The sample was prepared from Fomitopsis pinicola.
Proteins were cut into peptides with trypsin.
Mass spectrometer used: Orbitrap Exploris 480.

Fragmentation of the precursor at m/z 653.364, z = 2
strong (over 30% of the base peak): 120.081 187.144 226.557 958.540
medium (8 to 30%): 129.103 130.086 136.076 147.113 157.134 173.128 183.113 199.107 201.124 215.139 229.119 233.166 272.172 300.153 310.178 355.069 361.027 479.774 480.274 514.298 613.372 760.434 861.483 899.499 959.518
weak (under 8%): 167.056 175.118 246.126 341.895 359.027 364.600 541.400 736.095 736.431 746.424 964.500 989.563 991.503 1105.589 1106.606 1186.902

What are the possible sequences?
VTFPTFVLEPR (prob. 99%)

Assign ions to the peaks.
120.081 = imm F | 173.128 = a(2) | 175.118 = y(1) | 183.113 = b(2)-H2O | 201.124 = b(2) | 272.172 = y(2) | 479.774 = y(8)^2+ | 480.274 = y(8)^2+ iso1 | 514.298 = y(4) | 613.372 = y(5) | 760.434 = y(6) | 861.483 = y(7) | 958.540 = y(8) | 1105.589 = y(9)

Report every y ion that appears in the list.
y1, y2, y4, y5, y6, y7, y8 and y9.